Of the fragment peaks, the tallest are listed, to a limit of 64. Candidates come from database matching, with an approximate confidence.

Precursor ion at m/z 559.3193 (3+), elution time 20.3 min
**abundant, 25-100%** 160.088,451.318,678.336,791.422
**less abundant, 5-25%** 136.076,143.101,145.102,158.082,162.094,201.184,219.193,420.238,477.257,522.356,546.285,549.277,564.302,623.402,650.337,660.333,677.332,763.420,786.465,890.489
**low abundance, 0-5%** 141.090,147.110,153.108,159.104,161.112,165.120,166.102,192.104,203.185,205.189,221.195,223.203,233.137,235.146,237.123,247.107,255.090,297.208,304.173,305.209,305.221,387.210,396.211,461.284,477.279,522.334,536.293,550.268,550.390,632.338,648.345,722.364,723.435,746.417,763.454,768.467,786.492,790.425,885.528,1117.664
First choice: (+304.21)-DGSNIVYTAK(+304.21) [firm]
Formula: C60[13C]14H122N18[15N]2O23
Calculated mass: 1674.9402 Da
Share of listed intensity explained: 59%
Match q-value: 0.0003
Protein: DnaJ homolog subfamily B member 4 (Dnajb4, Q9D832)
Protein positions: 246-255
Annotated peaks: imm Y = 136.076, b1 = 420.238, y1 = 451.318, b2 = 477.257, y2 = 522.356, a3 = 536.293, b3-H2O = 546.285, y3 = 623.402, a4 = 650.337, b4-H2O = 660.333, b4 = 678.336, a5 = 763.420, y4 = 786.465, b5 = 791.422, y5 = 885.528, b6 = 890.489

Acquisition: Biological source: Mus musculus. Conditions of this sample: material: cultured fibroblast cells; time: 24 h treatment; medium: DMEM with 10% fetal bovine serum; mixed in run: normal NIH-3T3 and Ras-transformed NIH-3T3 cells treated with vehicle (DMSO), geldanamycin, PU-H71 or pochoxime A. Protein digestion was performed with trypsin. Tandem mass spectra were obtained on TripleTOF 5600.